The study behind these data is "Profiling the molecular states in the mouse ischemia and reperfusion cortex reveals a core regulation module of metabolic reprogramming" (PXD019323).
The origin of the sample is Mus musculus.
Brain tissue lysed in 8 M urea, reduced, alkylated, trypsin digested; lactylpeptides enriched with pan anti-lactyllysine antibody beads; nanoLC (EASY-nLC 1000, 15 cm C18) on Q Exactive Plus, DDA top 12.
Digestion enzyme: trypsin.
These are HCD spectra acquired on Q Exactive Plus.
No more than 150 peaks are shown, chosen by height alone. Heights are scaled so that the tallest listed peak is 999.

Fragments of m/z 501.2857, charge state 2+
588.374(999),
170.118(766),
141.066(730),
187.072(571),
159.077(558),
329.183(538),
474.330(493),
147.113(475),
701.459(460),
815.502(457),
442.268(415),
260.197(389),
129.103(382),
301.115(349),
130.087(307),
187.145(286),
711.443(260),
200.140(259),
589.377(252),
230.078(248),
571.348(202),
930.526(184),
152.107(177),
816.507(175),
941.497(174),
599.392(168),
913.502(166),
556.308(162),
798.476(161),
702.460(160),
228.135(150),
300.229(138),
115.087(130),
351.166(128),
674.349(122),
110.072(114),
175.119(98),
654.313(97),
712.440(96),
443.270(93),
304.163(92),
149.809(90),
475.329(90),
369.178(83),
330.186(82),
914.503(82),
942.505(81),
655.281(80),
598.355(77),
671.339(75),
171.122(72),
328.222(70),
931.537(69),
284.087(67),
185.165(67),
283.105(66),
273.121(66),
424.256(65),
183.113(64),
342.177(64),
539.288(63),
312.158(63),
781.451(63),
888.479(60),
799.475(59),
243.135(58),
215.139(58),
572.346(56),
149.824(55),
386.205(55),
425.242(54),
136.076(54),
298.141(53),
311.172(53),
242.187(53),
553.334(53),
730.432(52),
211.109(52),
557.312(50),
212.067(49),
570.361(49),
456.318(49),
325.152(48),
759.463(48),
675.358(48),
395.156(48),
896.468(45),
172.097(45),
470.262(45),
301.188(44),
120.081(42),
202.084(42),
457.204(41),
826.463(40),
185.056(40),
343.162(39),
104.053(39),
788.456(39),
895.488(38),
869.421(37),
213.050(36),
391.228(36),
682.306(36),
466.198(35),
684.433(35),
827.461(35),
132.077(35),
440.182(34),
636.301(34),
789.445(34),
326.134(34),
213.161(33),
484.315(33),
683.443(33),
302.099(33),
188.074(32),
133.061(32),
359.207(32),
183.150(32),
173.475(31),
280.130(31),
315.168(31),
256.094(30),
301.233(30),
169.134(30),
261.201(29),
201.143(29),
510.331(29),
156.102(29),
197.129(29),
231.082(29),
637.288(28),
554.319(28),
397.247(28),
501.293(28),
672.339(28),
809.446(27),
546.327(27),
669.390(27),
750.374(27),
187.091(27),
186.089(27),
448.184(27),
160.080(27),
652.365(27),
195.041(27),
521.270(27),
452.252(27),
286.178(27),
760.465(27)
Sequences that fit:
1. ADNLNK[hydroxyisobutyryl]LK 0.90
Molecular formula: C43H76N12O15; Precursor mass error: +1.5 ppm; Intensity explained: 59%; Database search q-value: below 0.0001; Organism: Mus musculus
Labelled peaks: y4+ 588.37 | b2+ 187.07 | a2+ 159.08 | internal NK[hydroxyisobutyryl] 329.18 | y3+ 474.33 | y1+ 147.11 | y5+ 701.46 | y6+ 815.50 | internal LNK[hydroxyisobutyryl] 442.27 | y2+ 260.20 | y1-H2O+ 129.10 | b3+ 301.12 | y1-NH3+ 130.09 | internal NL-CO 200.14 | y4+ 13C 589.38 | internal DN 230.08 | y4-NH3+ 571.35 | y7+ 930.53 | y6+ 13C 816.51 | y7-NH3+ 913.50 | internal NLNK[hydroxyisobutyryl] 556.31 | y6-NH3+ 798.48 | y5+ 13C 702.46 | internal NL 228.14 | internal K[hydroxyisobutyryl]L-CO 300.23 | internal LNK[hydroxyisobutyryl] 13C 443.27 | y3+ 13C 475.33 | internal NK[hydroxyisobutyryl] 13C 330.19 | y7-NH3+ 13C 914.50 | internal K[hydroxyisobutyryl]L 328.22 | y7+ 13C 931.54 | b3-NH3+ 284.09 | b3-H2O+ 283.11 | a3+ 273.12 | internal NLN 342.18 | y6-NH3+ 13C 799.48 | y2-H2O+ 242.19 | internal NLNK[hydroxyisobutyryl] 13C 557.31 | y4-H2O+ 570.36 | y3-H2O+ 456.32 | internal NK[hydroxyisobutyryl]-CO 301.19 | internal DN-CO 202.08 | internal DNLN 457.20 | internal DNL 343.16 | y5-NH3+ 684.43 | b2+ 13C 188.07 | internal K[hydroxyisobutyryl]L-CO 13C 301.23 | y2+ 13C 261.20 | internal NL-CO 13C 201.14 | internal DN 13C 231.08 | a2+ 13C 160.08 | y4-NH3++ 286.18